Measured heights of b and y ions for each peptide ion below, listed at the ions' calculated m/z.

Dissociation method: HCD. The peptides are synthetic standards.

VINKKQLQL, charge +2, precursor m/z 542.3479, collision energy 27
132.1019; 51 = y(1)
213.1598; 555 = b(2)
260.1605; 166 = y(2)
327.2027; 106 = b(3)
356.2292; 27 = b(6)++
373.2445; 46 = y(3)
412.7713; 75 = b(7)++
436.2716; 580 = y(7)++
455.2976; 39 = b(4)
476.8005; 328 = b(8)++
492.8137; 453 = y(8)++
501.3031; 38 = y(4)
583.3926; 71 = b(5)
629.3981; 248 = y(5)
711.4512; 121 = b(6)
757.4930; 196 = y(6)
824.5353; 279 = b(7)
871.5359; 999 = y(7)
984.6201; 55 = y(8)

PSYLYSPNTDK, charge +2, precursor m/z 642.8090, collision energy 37
147.1128; 87 = y(1)
185.0921; 500 = b(2)
262.1397; 96 = y(2)
348.1554; 372 = b(3)
363.1874; 212 = y(3)
461.2395; 70 = b(4)
477.2303; 94 = y(4)
574.2831; 999 = y(5)
624.3028; 7 = b(5)
661.3151; 500 = y(6)
711.3348; 7 = b(6)
824.3785; 395 = y(7)
937.4625; 231 = y(8)
1100.5259; 123 = y(9)
1187.5579; 165 = y(10)

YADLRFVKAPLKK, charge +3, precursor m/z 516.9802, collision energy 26
147.1128; 424 = y(1)
235.1077; 342 = b(2)
243.1759; 66 = y(4)++
275.2078; 72 = y(2)
278.6945; 93 = y(5)++
310.1635; 13 = b(5)++
342.7420; 81 = y(6)++
350.1347; 123 = b(3)
383.6978; 44 = b(6)++
388.2918; 15 = y(3)
392.2762; 10 = y(7)++
433.2320; 40 = b(7)++
463.2187; 7 = b(4)
465.8104; 12 = y(8)++
485.3446; 292 = y(4)
497.2794; 88 = b(8)++
532.7980; 332 = b(9)++
543.8610; 42 = y(9)++
556.3817; 219 = y(5)
581.3244; 21 = b(10)++
600.4030; 396 = y(10)++
619.3198; 19 = b(5)
637.8664; 106 = b(11)++
657.9164; 999 = y(11)++
684.4767; 121 = y(6)
693.4350; 741 = y(12)++
701.9139; 617 = b(12)++
766.3882; 45 = b(6)
865.4567; 141 = b(7)
993.5516; 50 = b(8)
1064.5887; 43 = b(9)
1274.7256; 8 = b(11)

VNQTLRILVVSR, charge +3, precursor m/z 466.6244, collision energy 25
175.1190; 18 = y(1)
181.1133; 4 = y(3)++
214.1186; 137 = b(2)
230.6475; 11 = y(4)++
262.1510; 24 = y(2)
287.1896; 5 = y(5)++
342.1772; 27 = b(3)
356.7086; 53 = b(6)++
361.2194; 110 = y(3)
413.2507; 27 = b(7)++
421.7822; 59 = y(7)++
443.2249; 7 = b(4)
460.2878; 263 = y(4)
469.7927; 14 = b(8)++
478.3242; 128 = y(8)++
519.3269; 5 = b(9)++
528.8480; 358 = y(9)++
556.3090; 2 = b(5)
573.3719; 61 = y(5)
592.8773; 949 = y(10)++
612.3771; 4 = b(11)++
649.8988; 999 = y(11)++
686.4559; 22 = y(6)
712.4100; 17 = b(6)
825.4941; 25 = b(7)
938.5782; 11 = b(8)
1037.6466; 3 = b(9)

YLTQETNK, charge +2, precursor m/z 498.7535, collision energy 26
147.1128; 20 = y(1)
261.1557; 26 = y(2)
277.1547; 274 = b(2)
310.1559; 4 = y(5)++
360.6798; 63 = y(6)++
362.2034; 40 = y(3)
378.2024; 28 = b(3)
417.2218; 30 = y(7)++
491.2460; 72 = y(4)
506.2609; 5 = b(4)
619.3046; 96 = y(5)
635.3035; 8 = b(5)
720.3522; 999 = y(6)
833.4363; 126 = y(7)
850.3941; 5 = b(7)

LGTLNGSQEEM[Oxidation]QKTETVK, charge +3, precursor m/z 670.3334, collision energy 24
147.1128; 15 = y(1)
171.1128; 71 = b(2)
246.1812; 11 = y(2)
272.1605; 187 = b(3)
347.2289; 16 = y(3)
385.2445; 61 = b(4)
490.7577; 17 = y(8)++
499.2875; 50 = b(5)
555.2790; 52 = y(9)++
577.3192; 35 = y(5)
619.8003; 37 = y(10)++
643.3409; 72 = b(7)
683.8296; 59 = y(11)++
727.3456; 159 = y(12)++
755.8563; 493 = y(13)++
812.8778; 999 = y(14)++
869.4198; 293 = y(15)++
919.9437; 176 = y(16)++
948.4544; 310 = y(17)++

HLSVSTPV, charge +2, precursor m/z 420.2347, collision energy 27
118.0863; 97 = y(1)
215.1390; 999 = y(2)
251.1503; 204 = b(2)
338.1823; 53 = b(3)
437.2507; 84 = b(4)
589.3192; 181 = y(6)
625.3304; 98 = b(6)

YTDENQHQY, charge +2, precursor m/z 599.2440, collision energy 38
182.0812; 172 = y(1)
265.1183; 433 = b(2)
310.1397; 249 = y(2)
447.1987; 999 = y(3)
689.3002; 314 = y(5)
818.3428; 321 = y(6)
933.3697; 709 = y(7)
1034.4174; 423 = y(8)

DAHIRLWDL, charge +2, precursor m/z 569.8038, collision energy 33
132.1019; 137 = y(1)
187.0713; 39 = b(2)
247.1288; 153 = y(2)
297.1613; 114 = b(5)++
324.1302; 569 = b(3)
353.7034; 148 = b(6)++
437.2143; 67 = b(4)
446.7430; 242 = b(7)++
476.7718; 999 = y(7)++
504.2565; 529 = b(8)++
512.2903; 139 = y(8)++
546.2922; 9 = y(4)
593.3154; 189 = b(5)
702.3933; 542 = y(5)
706.3995; 215 = b(6)
815.4774; 765 = y(6)
892.4788; 125 = b(7)
952.5363; 169 = y(7)
1007.5057; 140 = b(8)

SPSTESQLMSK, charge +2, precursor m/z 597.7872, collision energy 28
147.1128; 351 = y(1)
185.0921; 625 = b(2)
234.1448; 272 = y(2)
272.1241; 144 = b(3)
365.1853; 215 = y(3)
478.2694; 143 = y(4)
502.2144; 91 = b(5)
505.7448; 72 = y(9)++
554.2712; 968 = y(10)++
606.3279; 55 = y(5)
693.3600; 437 = y(6)
822.4026; 469 = y(7)
830.3890; 83 = b(8)
923.4503; 531 = y(8)
961.4295; 67 = b(9)
1010.4823; 999 = y(9)